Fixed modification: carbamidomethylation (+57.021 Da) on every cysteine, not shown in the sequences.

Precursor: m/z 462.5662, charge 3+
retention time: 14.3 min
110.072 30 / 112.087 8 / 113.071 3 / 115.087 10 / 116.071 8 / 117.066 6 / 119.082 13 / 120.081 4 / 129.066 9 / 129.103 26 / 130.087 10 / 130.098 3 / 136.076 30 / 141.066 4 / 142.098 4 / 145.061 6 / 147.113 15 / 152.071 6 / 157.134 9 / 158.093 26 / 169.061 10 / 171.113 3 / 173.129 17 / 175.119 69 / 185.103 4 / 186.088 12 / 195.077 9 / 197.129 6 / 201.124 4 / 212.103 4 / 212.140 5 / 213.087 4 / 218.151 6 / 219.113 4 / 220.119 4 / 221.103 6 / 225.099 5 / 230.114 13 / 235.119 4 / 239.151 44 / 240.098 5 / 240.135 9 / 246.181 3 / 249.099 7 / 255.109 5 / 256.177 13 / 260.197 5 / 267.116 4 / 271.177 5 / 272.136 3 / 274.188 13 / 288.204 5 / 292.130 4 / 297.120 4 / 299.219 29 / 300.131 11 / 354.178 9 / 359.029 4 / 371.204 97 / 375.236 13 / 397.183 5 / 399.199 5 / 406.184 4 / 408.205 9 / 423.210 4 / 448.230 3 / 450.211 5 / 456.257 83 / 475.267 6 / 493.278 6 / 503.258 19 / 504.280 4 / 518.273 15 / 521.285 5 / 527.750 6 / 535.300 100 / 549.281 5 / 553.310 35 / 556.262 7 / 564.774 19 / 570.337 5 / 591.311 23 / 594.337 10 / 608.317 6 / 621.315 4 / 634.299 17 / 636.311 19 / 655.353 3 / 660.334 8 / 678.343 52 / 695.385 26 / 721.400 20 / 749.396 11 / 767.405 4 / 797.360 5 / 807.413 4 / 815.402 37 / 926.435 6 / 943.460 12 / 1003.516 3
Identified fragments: 110.072 is Imm-H, 112.087 is Imm-R-NH3, 117.066 is a2, 145.061 is b2, 158.093 is y1-NH3, 175.119 is y1, 240.135 is b3-H2O, 271.177 is y2-NH3, 288.204 is y2, 375.236 is y3, 399.199 is y7-H2O²⁺, 408.205 is y7²⁺, 504.280 is y4, 527.750 is y9-NH3²⁺, 556.262 is y10-NH3²⁺, 564.774 is y10²⁺, 591.311 is y5, 621.315 is y11²⁺, 660.334 is y6-H2O, 678.343 is y6, 815.402 is y7, 926.435 is y8-NH3, 943.460 is y8
Candidates, best first: {"GSLGQQHSSESLR": "high, 99%"}
Modifications: none
Elemental formula: C55H92N20O22
Calculated mass: 1384.6695 Da
Mass error: +5.2 ppm
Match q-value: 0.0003
Residues the ladder does not order: G1-S2, G4-Q5

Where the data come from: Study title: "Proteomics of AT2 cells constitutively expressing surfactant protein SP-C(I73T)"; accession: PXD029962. The sample was prepared from Mus musculus. Sample details: strain: C57BL/6J; material: isolated lung alveolar type 2 cells; genotype: Sftpc I73T knock-in (I73T/CreERT). Digestion was done with trypsin. Which instrument and fragmentation? Q Exactive HF and HCD.